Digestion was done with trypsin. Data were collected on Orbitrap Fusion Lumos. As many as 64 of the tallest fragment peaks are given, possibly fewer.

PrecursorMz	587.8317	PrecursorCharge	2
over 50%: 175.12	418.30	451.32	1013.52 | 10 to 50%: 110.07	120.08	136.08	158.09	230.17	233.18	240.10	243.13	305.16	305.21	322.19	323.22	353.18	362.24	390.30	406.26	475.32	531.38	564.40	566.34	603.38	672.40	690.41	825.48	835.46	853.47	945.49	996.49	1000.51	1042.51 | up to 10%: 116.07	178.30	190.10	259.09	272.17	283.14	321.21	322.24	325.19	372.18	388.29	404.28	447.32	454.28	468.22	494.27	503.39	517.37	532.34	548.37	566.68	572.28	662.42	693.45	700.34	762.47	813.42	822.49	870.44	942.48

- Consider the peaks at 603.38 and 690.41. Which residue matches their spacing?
  For a gap of 87.03, the match is serine (S), with residue mass 87.03.

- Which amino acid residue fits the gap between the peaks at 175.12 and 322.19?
  The match is phenylalanine (F): gap 147.07, residue mass 147.07.

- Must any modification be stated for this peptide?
  Yes. What should be reported: a TMTpro tag on the N-terminus.

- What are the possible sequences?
  [TMTpro]-GIGASYFR, 99%

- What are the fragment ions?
  175.12 [y_1], 322.19 [y_2], 572.28 [y_4], 700.34 [y_6], 813.42 [y_7], 362.24 [b_1], 475.32 [b_2], 532.34 [b_3], 603.38 [b_4], 690.41 [b_5], 853.47 [b_6], 158.09 [y_1-NH3], 305.16 [y_2-NH3], 468.22 [y_3-NH3], 672.40 [b_5-H2O], 835.46 [b_6-H2O], 447.32 [a_2], 662.42 [a_5], 825.48 [a_6], 120.08 [imm. F], 136.08 [imm. Y], 305.21 [whole tag]

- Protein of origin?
  Solute carrier family 25 member 35 (Slc25a35, Q5SWT3), residues 269 to 276.